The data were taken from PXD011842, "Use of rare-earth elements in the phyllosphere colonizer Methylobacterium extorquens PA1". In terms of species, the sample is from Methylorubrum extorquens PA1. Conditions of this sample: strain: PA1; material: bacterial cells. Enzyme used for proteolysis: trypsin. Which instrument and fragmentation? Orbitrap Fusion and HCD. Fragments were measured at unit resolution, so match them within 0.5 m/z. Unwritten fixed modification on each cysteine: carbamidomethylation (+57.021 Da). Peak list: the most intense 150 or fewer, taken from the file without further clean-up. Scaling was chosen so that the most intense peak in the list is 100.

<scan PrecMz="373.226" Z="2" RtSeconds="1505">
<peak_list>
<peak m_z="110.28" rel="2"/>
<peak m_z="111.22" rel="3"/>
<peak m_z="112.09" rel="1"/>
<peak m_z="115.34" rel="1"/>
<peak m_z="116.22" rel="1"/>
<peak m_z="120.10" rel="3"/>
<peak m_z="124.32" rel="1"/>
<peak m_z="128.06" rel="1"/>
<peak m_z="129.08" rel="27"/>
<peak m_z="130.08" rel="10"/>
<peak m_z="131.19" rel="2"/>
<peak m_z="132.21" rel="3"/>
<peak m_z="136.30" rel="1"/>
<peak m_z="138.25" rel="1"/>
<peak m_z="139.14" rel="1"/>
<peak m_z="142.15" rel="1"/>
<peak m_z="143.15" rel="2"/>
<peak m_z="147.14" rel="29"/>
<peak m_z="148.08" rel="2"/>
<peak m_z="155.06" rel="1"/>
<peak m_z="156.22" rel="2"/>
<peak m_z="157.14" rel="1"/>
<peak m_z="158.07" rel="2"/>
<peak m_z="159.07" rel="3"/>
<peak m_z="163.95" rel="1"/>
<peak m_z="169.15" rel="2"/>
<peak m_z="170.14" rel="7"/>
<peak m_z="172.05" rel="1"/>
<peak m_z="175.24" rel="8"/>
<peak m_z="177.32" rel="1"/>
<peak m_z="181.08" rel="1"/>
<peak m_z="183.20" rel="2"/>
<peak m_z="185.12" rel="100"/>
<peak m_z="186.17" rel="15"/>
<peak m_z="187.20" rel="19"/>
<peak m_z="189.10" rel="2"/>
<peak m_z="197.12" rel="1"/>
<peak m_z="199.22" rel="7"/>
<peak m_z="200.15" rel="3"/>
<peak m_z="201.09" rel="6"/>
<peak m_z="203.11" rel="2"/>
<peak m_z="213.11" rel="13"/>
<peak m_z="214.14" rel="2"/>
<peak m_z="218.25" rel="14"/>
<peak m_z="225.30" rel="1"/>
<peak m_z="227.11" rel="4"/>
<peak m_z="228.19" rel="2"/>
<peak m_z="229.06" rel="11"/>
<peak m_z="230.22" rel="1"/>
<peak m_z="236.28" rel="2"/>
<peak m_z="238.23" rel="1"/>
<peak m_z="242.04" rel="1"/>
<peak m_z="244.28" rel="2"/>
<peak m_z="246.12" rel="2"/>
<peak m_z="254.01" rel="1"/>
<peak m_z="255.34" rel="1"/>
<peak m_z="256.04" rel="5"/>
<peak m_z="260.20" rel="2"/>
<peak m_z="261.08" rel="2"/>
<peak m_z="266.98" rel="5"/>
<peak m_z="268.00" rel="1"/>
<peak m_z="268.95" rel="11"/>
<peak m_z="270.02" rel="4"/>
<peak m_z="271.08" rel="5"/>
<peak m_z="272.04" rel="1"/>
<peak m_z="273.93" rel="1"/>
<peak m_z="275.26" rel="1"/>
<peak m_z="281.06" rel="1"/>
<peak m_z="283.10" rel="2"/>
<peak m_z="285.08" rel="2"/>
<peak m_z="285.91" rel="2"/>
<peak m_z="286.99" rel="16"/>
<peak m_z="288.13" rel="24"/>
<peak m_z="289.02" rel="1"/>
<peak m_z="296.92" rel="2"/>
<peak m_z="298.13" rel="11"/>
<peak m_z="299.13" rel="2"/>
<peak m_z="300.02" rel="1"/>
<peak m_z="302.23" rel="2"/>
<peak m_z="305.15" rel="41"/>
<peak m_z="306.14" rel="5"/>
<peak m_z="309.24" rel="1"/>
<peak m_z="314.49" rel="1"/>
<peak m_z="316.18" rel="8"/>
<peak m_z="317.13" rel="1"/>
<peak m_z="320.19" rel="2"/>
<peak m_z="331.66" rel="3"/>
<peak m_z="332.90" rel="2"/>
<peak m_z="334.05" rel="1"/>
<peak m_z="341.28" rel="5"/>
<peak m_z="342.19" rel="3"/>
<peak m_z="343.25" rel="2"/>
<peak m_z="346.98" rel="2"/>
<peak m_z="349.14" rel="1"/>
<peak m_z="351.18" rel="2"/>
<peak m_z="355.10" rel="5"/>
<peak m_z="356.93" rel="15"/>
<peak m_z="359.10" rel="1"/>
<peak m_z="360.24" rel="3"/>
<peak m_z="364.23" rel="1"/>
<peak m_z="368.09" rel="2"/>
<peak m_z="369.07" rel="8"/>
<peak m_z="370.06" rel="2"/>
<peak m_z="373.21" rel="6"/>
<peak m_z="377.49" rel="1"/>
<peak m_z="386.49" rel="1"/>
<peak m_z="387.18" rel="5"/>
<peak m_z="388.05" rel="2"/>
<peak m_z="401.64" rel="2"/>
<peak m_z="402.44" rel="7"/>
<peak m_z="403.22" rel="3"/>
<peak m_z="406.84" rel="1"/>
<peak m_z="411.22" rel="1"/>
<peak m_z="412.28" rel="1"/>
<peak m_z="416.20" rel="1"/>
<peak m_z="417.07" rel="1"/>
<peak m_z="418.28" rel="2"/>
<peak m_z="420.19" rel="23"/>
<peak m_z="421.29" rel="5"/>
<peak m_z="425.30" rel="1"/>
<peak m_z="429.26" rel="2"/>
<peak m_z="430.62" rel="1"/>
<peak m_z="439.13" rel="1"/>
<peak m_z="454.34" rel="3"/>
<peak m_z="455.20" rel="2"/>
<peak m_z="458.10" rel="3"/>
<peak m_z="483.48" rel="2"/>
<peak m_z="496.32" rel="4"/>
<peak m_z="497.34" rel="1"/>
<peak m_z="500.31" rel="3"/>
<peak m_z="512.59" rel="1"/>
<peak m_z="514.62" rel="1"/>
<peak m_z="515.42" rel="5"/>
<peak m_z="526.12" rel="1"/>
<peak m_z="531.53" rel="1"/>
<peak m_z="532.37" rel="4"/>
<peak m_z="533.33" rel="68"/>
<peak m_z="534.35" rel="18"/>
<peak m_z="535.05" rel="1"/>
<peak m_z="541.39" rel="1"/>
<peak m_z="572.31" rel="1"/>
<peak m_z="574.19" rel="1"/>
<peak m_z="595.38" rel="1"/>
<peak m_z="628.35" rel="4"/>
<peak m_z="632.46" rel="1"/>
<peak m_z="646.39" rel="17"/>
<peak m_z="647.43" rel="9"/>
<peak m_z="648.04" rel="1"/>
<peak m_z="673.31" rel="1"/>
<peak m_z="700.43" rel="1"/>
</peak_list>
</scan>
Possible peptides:
#1 VLLDSAK [0.99]
PTMs: none
Chemical formula: C33H60N8O11
Matched intensity: 53%
Backbone bonds with an ion: 6 of 6
Neutral mass: 744.437 Da
Residues the ladder does not order: none
Fragment ions:
185.12,a2
533.33,y5
305.15,y3
147.14,y1
129.08,y1-H2O
288.13,y3-NH3
420.19,y4
534.35,y5 M+1
646.39,y6
218.25,y2
213.11,b2
298.13,a3
647.43,y6 M+1
201.09,y2-NH3
421.29,y4 M+1
628.35,y6-H2O
500.31,a5